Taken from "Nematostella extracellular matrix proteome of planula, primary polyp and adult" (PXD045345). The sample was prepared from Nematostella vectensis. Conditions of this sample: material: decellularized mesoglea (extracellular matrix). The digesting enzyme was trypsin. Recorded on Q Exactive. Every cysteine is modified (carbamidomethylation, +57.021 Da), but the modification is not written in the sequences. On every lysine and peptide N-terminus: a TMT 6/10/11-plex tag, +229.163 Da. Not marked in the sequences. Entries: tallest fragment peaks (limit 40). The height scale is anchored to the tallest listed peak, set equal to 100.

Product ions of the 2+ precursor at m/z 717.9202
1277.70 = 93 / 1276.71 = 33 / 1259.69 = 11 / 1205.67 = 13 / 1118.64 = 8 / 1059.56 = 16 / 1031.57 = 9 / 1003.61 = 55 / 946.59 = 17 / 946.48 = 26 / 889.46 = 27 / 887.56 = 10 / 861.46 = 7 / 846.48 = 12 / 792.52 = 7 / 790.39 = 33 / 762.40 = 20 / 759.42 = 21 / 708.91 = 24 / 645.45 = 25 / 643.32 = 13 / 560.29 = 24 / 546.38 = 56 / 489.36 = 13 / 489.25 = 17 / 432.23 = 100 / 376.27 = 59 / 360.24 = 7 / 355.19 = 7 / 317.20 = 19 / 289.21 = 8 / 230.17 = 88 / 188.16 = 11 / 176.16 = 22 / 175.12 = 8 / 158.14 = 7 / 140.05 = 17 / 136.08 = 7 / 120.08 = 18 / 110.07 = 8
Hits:
1. SDGPGFVGIK, very strong, 99%
PTMs: only the fixed ones
Formula: C60[13C]8H109N13[15N]2O18
Calculated mass: 1433.8284 Da
Precursor error: -1.8 ppm
Explained intensity: 68%
Source protein: DNA-directed RNA polymerase subunit (NEMVEDRAFT_v1g247948, A7SXH3)
Position in protein: 11-20
Fragment annotation: b2 = 432.23 | tag ion = 230.17 | y1 = 376.27 | y3 = 546.38 | y8 = 1003.61 | b6 = 790.39 | b7 = 889.46 | b8 = 946.48 | y4 = 645.45 | parent-H2O++ = 708.91 | a6 = 762.40 | b1 = 317.20 | immonium F = 120.08 | b3 = 489.25 | y7 = 946.59 | b9 = 1059.56 | b5 = 643.32 | y2 = 489.36 | a9 = 1031.57 | y9 = 1118.64 | a1 = 289.21 | y5 = 792.52 | a7 = 861.46